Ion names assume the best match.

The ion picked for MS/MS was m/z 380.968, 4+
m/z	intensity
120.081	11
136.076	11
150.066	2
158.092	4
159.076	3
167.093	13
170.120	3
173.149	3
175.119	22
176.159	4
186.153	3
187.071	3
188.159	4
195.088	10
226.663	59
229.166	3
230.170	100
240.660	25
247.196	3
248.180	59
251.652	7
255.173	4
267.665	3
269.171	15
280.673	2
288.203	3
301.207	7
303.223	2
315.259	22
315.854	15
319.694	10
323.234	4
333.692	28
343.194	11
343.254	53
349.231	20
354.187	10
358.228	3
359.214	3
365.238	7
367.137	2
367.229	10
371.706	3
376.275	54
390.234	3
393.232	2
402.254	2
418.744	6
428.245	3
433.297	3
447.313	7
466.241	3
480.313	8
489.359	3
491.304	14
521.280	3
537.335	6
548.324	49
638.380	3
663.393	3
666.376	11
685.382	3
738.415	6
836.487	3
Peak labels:
mz,ion
376.275,y1
491.304,y2
548.324,y3
685.382,y4
343.194,y4++
371.706,y5++
428.245,y6++
521.280,y8++
343.254,b1
480.313,b2
240.660,b2++
537.335,b3
269.171,b3++
666.376,b4
333.692,b4++
390.234,b5++
836.487,b6
418.744,b6++
315.259,a1
638.380,a4
159.076,int(GQ[Deamidated]-CO)
167.093,int(HG-CO)
187.071,int(GQ[Deamidated])
195.088,int(HG)
367.137,int(GHGD)
230.170,intact tag
Call: [TMT6plex]-LHGQ[Deamidated]LGHGDK[TMT6plex] (90%)
Modifications: a TMT 6/10/11-plex tag on the N-terminus, deamidation on Q4 and a TMT 6/10/11-plex tag on K10 | Chemical formula: C61[13C]8H111N17[15N]2O19 | Intensity explained: 58% | Bond coverage: 9 of 9 | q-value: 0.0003 | From protein: Serine/threonine-protein kinase Nek9 (NEK9, Q8TD19) | Protein positions: 402-411 | Species: Homo sapiens | Observed mass: 1519.843 Da

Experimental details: Species sampled: Homo sapiens. Sample conditions: material: lung tissue; clinical group: never-smoker lung adenocarcinoma without EGFR or ALK alteration; extract: tryptic peptides, high-pH reversed-phase fraction, global proteome; fraction: 10. Peptides were generated by digestion with trypsin. Instrument = Q Exactive; fragmentation = HCD.